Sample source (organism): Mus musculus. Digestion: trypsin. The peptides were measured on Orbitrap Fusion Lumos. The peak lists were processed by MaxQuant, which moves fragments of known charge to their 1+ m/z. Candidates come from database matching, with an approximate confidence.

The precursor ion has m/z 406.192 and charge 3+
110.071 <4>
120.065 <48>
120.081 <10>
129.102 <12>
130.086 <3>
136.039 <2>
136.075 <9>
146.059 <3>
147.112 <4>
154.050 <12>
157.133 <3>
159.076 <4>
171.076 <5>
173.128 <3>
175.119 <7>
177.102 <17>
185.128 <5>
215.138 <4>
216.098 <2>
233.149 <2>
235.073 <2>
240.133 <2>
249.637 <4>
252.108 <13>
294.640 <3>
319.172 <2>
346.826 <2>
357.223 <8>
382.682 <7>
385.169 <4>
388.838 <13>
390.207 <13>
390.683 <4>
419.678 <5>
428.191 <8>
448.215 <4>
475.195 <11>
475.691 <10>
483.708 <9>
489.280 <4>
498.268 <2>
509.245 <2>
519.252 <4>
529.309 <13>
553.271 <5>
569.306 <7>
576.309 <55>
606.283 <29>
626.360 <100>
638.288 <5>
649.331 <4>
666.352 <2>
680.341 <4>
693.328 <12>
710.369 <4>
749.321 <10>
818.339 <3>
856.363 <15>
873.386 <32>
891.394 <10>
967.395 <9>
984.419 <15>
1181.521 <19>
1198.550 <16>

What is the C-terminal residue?
That is threonine (T).

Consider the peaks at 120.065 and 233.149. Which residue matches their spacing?
Gap of 113.084 observed, consistent with residue mass 113.084 for leucine or isoleucine (L/I).

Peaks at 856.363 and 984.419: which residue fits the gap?
A difference of 128.056 is observed; it matches glutamine (Q), residue mass 128.059.

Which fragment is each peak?
| m/z | ion |
|---|---|
| 120.065 | y1 |
| 233.149 | y2 |
| 252.108 | b2 |
| 509.245 | b4 |
| 638.288 | b5 |
| 385.169 | b6 2+ |
| 856.363 | b7 |
| 984.419 | b8 |
| 215.138 | y2-H2O |
| 419.678 | b7-H2O 2+ |
| 967.395 | b8-NH3 |
| 483.708 | b8-H2O 2+ |
| 110.071 | immonium H |

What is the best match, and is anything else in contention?
NHKEEMSQLT
Chance of being right: 99%
Close rivals: nothing close

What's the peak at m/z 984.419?
mz=984.419; ion=b8; description=the first 8 residues (NHKEEMSQ), charge 1+

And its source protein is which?
Keratin, type I cytoskeletal 9 (Krt9, Q6RHW0), residues 269 to 278 (shared; other genes: 1).

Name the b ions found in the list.
b2, b4, b5, b6, b7 and b8.